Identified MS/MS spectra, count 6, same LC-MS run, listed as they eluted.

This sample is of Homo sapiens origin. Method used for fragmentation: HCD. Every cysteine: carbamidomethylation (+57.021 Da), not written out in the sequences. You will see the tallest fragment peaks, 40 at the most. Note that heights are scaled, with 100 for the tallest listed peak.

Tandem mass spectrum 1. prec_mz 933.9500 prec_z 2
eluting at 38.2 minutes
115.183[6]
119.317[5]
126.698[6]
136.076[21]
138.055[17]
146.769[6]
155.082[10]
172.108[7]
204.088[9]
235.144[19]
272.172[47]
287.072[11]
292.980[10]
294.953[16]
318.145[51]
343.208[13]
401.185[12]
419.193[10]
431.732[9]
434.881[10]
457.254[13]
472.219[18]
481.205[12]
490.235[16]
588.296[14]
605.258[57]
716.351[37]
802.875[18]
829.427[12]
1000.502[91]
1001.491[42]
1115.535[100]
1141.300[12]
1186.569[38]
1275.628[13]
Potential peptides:
- YVPGYTAN[Deamidated]GNIQMNAPR (95%)
Precursor mass error: +6.6 ppm
Labelled peaks:
115.183[6] ?
119.317[5] ?
126.698[6] ?
136.076[21] imm. Y
138.055[17] ?
146.769[6] ?
155.082[10] internal-PG
172.108[7] ?
204.088[9] ?
235.144[19] a2
272.172[47] y2
287.072[11] ?
292.980[10] ?
294.953[16] ?
318.145[51] internal-PGY
343.208[13] y3
401.185[12] ?
419.193[10] internal-PGYT
431.732[9] ?
434.881[10] ?
457.254[13] y4
472.219[18] ?
481.205[12] ?
490.235[16] internal-PGYTA
588.296[14] y5
605.258[57] internal-PGYTAN[Deamidated]
716.351[37] y6
802.875[18] y15^2
829.427[12] y7
1000.502[91] y9
1001.491[42] ?
1115.535[100] y10
1141.300[12] ?
1186.569[38] y11
1275.628[13] ?

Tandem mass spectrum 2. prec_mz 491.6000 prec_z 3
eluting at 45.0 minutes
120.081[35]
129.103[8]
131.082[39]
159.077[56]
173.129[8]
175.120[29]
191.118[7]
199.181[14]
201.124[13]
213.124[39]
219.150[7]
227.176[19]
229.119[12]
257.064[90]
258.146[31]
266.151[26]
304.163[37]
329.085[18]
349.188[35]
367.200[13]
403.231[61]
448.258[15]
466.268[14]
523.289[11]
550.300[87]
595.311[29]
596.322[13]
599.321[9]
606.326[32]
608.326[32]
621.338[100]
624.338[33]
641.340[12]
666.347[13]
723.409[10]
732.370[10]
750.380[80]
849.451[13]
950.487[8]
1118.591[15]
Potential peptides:
- SAVPPATVEAFVER (99%)
Precursor mass error: +7.5 ppm
Labelled peaks:
120.081[35] imm. F
129.103[8] ?
131.082[39] a2
159.077[56] b2
173.129[8] internal-TV-CO
175.120[29] y1
191.118[7] ?
199.181[14] ?
201.124[13] internal-TV
213.124[39] ?
219.150[7] ?
227.176[19] ?
229.119[12] internal-VE
257.064[90] ?
258.146[31] b3
266.151[26] internal-PPA
304.163[37] y2
329.085[18] ?
349.188[35] ?
367.200[13] internal-PPAT
403.231[61] y3
448.258[15] ?
466.268[14] internal-PPATV
523.289[11] b6
550.300[87] y4
595.311[29] internal-PPATVE
596.322[13] ?
599.321[9] y11-H2O^2
606.326[32] b7-H2O
608.326[32] y11^2
621.338[100] y5
624.338[33] b7
641.340[12] ?
666.347[13] ?
723.409[10] b8
732.370[10] y6-H2O
750.380[80] y6
849.451[13] y7
950.487[8] ?
1118.591[15] y10

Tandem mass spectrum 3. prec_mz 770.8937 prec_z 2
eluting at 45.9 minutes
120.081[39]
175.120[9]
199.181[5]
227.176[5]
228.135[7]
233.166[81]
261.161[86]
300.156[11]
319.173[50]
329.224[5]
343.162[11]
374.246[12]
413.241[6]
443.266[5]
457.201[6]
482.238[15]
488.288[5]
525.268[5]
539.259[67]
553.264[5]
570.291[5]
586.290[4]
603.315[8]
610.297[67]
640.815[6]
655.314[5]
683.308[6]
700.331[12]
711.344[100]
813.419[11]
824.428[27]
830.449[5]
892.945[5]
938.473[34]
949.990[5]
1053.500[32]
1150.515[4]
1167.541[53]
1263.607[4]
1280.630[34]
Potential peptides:
- FLLNDNLTAGYGSR (99%)
Precursor mass error: +3.0 ppm
Labelled peaks:
120.081[39] imm. F
175.120[9] y1
199.181[5] internal-LL-CO
227.176[5] internal-LL
228.135[7] internal-LN
233.166[81] a2
261.161[86] b2
300.156[11] ?
319.173[50] y3
329.224[5] ?
343.162[11] internal-LND
374.246[12] b3
413.241[6] ?
443.266[5] ?
457.201[6] ?
482.238[15] y4
488.288[5] b4
525.268[5] ?
539.259[67] y5
553.264[5] ?
570.291[5] ?
586.290[4] b5-NH3
603.315[8] b5
610.297[67] y6
640.815[6] y12^2
655.314[5] ?
683.308[6] ?
700.331[12] b6-NH3
711.344[100] y7
813.419[11] b7-NH3
824.428[27] y8
830.449[5] b7
892.945[5] ?
938.473[34] y9
949.990[5] ?
1053.500[32] y10
1150.515[4] y11-NH3
1167.541[53] y11
1263.607[4] y12-NH3
1280.630[34] y12

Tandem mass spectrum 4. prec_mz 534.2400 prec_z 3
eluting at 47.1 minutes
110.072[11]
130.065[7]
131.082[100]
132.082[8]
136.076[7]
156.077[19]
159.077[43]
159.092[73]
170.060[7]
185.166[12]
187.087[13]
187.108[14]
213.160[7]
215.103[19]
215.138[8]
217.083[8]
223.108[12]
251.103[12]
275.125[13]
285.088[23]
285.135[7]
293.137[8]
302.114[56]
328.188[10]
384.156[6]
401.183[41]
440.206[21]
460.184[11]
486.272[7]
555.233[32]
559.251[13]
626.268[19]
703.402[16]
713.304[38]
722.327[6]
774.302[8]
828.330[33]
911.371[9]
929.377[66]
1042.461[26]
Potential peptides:
- SAWDVITDSADFHH (99%)
Precursor mass error: +1.7 ppm
Labelled peaks:
110.072[11] imm. H
130.065[7] ?
131.082[100] a2
132.082[8] ?
136.076[7] ?
156.077[19] y1
159.077[43] b2
159.092[73] imm. W
170.060[7] ?
185.166[12] internal-VI-CO
187.087[13] ?
187.108[14] internal-DV-CO
213.160[7] internal-VI
215.103[19] internal-DV
215.138[8] internal-IT
217.083[8] internal-TD
223.108[12] ?
251.103[12] ?
275.125[13] y2-H2O
285.088[23] ?
285.135[7] internal-FH
293.137[8] y2
302.114[56] internal-WD
328.188[10] internal-DVI
384.156[6] ?
401.183[41] internal-WDV
440.206[21] y3
460.184[11] b4
486.272[7] ?
555.233[32] y4
559.251[13] b5
626.268[19] y5
703.402[16] ?
713.304[38] y6
722.327[6] ?
774.302[8] ?
828.330[33] y7
911.371[9] y8-H2O
929.377[66] y8
1042.461[26] y9

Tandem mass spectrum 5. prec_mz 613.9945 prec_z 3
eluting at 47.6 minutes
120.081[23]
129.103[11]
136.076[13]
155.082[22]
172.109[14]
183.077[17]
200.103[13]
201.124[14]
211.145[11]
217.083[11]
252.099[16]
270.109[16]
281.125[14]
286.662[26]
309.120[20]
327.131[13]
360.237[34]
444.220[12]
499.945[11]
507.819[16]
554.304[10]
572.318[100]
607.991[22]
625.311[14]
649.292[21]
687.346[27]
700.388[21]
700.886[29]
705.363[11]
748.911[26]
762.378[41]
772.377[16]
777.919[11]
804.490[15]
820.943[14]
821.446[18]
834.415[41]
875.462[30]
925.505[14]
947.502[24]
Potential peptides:
- QASGPPEIILFDPDGRK (99%)
Precursor mass error: +4.9 ppm
Labelled peaks:
120.081[23] imm. F
129.103[11] y1-H2O
136.076[13] ?
155.082[22] internal-GP
172.109[14] a2
183.077[17] b2-NH3
200.103[13] b2
201.124[14] ?
211.145[11] ?
217.083[11] ?
252.099[16] ?
270.109[16] b3-NH3
281.125[14] ?
286.662[26] y5^2
309.120[20] ?
327.131[13] b4-NH3
360.237[34] y3
444.220[12] ?
499.945[11] ?
507.819[16] ?
554.304[10] y5-H2O
572.318[100] y5
607.991[22] precursor-H2O^3
625.311[14] ?
649.292[21] b7-H2O
687.346[27] y6
700.388[21] y12^2
700.886[29] y12^2+i
705.363[11] ?
748.911[26] y13^2
762.378[41] b8-H2O
772.377[16] ?
777.919[11] ?
804.490[15] ?
820.943[14] y15^2
821.446[18] y15^2+i
834.415[41] y7
875.462[30] b9-H2O
925.505[14] ?
947.502[24] y8

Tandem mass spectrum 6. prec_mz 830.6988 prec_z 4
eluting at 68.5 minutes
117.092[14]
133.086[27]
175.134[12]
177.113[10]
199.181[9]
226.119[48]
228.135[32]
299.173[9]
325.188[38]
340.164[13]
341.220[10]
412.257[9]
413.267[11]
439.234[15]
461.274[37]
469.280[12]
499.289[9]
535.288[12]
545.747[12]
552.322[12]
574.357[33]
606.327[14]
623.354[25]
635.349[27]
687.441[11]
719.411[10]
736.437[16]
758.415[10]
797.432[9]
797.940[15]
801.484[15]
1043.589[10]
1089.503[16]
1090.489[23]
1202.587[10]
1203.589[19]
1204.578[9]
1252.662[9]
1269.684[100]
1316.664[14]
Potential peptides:
- VQLQDNGYNGLLIAINPQVPENQNLISNIK (90%)
Precursor mass error: +2.7 ppm
Labelled peaks:
117.092[14] ?
133.086[27] ?
175.134[12] ?
177.113[10] ?
199.181[9] ?
226.119[48] internal-PQ
228.135[32] b2
299.173[9] internal-AIN
325.188[38] internal-INP
340.164[13] internal-NPQ
341.220[10] b3
412.257[9] internal-IAIN
413.267[11] ?
439.234[15] internal-NPQV
461.274[37] y4
469.280[12] b4
499.289[9] ?
535.288[12] ?
545.747[12] ?
552.322[12] ?
574.357[33] y5
606.327[14] ?
623.354[25] ?
635.349[27] y11^2
687.441[11] y6
719.411[10] ?
736.437[16] ?
758.415[10] ?
797.432[9] y14^2
797.940[15] y14^2+i
801.484[15] y7
1043.589[10] y9
1089.503[16] b10
1090.489[23] ?
1202.587[10] b11
1203.589[19] ?
1204.578[9] ?
1252.662[9] y11-NH3
1269.684[100] y11
1316.664[14] ?